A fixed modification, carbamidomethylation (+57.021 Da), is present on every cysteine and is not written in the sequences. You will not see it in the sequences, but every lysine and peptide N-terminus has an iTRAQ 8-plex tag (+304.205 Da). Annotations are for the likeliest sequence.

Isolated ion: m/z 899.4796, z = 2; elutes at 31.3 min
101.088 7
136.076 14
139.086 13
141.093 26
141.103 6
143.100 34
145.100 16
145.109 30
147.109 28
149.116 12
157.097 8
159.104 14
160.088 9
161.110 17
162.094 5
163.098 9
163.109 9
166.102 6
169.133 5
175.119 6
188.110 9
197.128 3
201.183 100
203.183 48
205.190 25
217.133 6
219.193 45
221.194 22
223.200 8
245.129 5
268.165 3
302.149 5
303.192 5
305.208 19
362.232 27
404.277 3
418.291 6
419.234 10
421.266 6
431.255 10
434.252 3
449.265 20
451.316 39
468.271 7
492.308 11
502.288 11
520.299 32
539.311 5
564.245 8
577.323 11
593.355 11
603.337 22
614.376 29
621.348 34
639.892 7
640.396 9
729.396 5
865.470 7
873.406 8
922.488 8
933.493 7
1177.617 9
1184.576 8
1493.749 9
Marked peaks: 451.316 (y1), 614.376 (y2), 729.396 (y3), 933.493 (y5), 1177.617 (y7), 362.232 (b1), 449.265 (b2), 520.299 (b3), 621.348 (b4), 865.470 (b6), 922.488 (b7), 1184.576 (b9), 431.255 (b2-H2O), 502.288 (b3-H2O), 603.337 (b4-H2O), 421.266 (a2), 492.308 (a3), 593.355 (a4), 302.149 (PFG internal), 564.245 (PFGFD internal), 136.076 (immonium Y)
Peptide: GSATPFGFDYK
Confidence: very strong
Monoisotopic mass: 1796.9559 Da | Error: -6.2 ppm | Explained intensity: 34% | From protein: Porin type major outer membrane protein (MAE_06090, B0JPC0) | Location: 244-254 | Species: Microcystis aeruginosa | Measured neutral mass: 1796.945 Da | Order not fixed by the main ion series: P5-F6

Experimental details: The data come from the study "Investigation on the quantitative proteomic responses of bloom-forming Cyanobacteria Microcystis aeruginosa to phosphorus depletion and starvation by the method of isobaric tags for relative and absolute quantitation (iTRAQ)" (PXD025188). Biological source: Microcystis aeruginosa. Conditions of this sample: strain: FACHB-905; material: cells; medium: BG-11 with varied phosphorus; time: 7 days; mixed conditions: phosphorus 5.4 mg/L (2 replicates), 0.054 mg/L (3 replicates), 0 mg/L (3 replicates); fraction: SCX fraction 7. Protein digestion was performed with trypsin. The measurements used Q Exactive HF as the mass spectrometer and HCD for fragmentation.